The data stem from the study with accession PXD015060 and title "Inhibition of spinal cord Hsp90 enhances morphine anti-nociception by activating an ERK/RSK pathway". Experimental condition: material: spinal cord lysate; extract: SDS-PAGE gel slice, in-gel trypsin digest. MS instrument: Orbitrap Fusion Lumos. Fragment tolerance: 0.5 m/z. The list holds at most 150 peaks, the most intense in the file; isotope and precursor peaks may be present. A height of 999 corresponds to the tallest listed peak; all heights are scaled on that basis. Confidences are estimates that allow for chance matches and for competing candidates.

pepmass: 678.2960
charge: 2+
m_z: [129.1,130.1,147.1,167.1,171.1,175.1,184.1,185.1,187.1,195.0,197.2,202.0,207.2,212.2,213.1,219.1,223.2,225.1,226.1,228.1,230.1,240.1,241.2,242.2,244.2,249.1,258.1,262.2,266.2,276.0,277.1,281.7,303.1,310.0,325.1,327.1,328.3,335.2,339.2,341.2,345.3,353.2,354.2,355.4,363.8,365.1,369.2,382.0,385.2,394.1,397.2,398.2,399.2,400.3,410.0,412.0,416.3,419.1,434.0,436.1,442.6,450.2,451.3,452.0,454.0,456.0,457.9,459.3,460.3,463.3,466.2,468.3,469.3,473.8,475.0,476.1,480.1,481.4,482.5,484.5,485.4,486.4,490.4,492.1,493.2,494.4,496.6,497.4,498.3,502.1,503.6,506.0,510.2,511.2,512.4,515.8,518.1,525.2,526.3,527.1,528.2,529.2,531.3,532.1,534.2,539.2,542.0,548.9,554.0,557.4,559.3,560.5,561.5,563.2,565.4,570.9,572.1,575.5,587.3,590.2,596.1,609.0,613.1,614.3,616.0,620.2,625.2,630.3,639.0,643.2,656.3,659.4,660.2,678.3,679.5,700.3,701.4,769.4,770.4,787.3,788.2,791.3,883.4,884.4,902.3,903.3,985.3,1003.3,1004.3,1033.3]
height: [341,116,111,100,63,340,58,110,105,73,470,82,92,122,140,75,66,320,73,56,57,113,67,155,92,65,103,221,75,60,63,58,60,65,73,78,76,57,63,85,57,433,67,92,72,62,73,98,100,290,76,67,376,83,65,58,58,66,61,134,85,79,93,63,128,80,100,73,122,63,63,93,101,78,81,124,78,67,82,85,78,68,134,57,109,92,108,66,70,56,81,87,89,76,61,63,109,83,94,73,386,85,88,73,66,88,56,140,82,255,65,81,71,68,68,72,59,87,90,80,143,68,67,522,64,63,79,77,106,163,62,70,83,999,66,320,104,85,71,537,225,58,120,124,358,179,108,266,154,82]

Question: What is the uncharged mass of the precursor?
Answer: M = (m/z − 1.00728) × 2 = 1354.577 Da.

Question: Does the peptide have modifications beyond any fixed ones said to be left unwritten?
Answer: Yes. Mods: ammonia loss on the N-terminus.

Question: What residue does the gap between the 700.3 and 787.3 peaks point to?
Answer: Spacing 87.0 -> serine (S), residue mass 87.0.

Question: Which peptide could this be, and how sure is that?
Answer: [Ammonia-loss]-QLQTDSGDEHSR
Confidence in the match: 0.99

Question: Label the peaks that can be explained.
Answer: 175.1 -> y1, 197.2 -> a2, 225.1 -> b2, 262.2 -> y2, 325.1 -> a3, 353.2 -> b3, 354.2 -> b3 iso1, 394.1 -> y7^2+, 399.2 -> y3, 400.3 -> y3 iso1, 528.2 -> y4, 529.2 -> y4 iso1, 643.2 -> y5, 656.3 -> b6, 700.3 -> y6, 701.4 -> y6 iso1, 787.3 -> y7, 788.2 -> y7 iso1, 902.3 -> y8, 903.3 -> y8 iso1, 1003.3 -> y9, 1004.3 -> y9 iso1